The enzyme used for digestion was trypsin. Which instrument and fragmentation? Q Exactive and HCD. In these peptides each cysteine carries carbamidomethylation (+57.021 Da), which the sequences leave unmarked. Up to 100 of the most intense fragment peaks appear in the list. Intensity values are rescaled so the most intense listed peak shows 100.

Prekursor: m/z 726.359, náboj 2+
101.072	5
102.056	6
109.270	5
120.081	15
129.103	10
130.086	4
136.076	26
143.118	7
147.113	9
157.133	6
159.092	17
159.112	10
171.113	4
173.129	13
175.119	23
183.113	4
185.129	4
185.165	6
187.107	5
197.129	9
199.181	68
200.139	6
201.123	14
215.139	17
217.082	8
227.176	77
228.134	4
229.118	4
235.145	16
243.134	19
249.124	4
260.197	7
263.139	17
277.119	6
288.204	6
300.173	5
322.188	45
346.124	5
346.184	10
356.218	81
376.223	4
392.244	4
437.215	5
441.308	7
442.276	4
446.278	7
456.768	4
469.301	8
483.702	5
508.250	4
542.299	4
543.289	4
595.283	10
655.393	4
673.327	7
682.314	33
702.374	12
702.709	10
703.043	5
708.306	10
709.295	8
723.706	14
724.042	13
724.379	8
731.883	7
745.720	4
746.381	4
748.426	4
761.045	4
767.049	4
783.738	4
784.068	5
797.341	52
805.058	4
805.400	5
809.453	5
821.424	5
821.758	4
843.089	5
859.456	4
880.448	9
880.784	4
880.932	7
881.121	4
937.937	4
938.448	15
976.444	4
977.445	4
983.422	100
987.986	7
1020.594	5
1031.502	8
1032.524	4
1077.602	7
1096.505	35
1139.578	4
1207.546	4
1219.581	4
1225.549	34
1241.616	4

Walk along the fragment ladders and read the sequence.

The precursor's neutral mass is 1450.703 Da, given m/z 726.359 and charge 2+.

y fragments, read from the C-terminus, starting with one water and one proton (19.018):
y1 175.119: +156.101 = R
y2 322.188: +147.069 = F
y3 437.215: +115.027 = D
y4 508.250: +71.035 = A
y5 595.283: +87.033 = S
y6 682.314: +87.031 = S
y7 797.341: +115.027 = D
y8 983.422: +186.081 = W
y9 1096.505: +113.083 = L/I
y10 1225.549: +129.044 = E
The whole peptide (MH+) lies 226.16 above the last y ion, matching a mass that would fit L/I + L/I

The b ladder begins at 1.007 (a proton) and is read from the N-terminus:
b2 227.176: +226.169 = a mass that would fit L/I + L/I
b3 356.218: +129.042 = E
b4 469.301: +113.083 = L/I

What the steps support is <gap 226.169>ELWDSSADFR; they leave the rest open. L stands for leucine or isoleucine, which have the same mass.

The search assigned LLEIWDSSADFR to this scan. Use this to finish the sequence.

226.169 = LL (calculated 226.168)
The whole peptide comes to 1450.709 Da, against 1450.703 measured.

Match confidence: 99%
What each peak is:
| m/z | ion |
|---|---|
| 983.422 | y8 |
| 356.218 | b3 |
| 227.176 | b2 |
| 199.181 | a2 |
| 797.341 | y7 |
| 322.188 | y2 |
| 1096.505 | y9 |
| 1225.549 | y10 |
| 682.314 | y6 |
| 175.119 | y1 |
| 243.134 | internal-LE |
| 215.139 | internal-LE-CO |
| 159.092 | imm(W) |
| 120.081 | imm(F) |
| 595.283 | y5 |
| 469.301 | b4 |
| 441.308 | a4 |
| 102.056 | imm(E) |
| 300.173 | internal-IW |
| 483.702 | y8-NH3++ |
| 437.215 | y3 |
| 542.299 | internal-LEIW |
| 1207.546 | y10-H2O |
| 508.250 | y4 |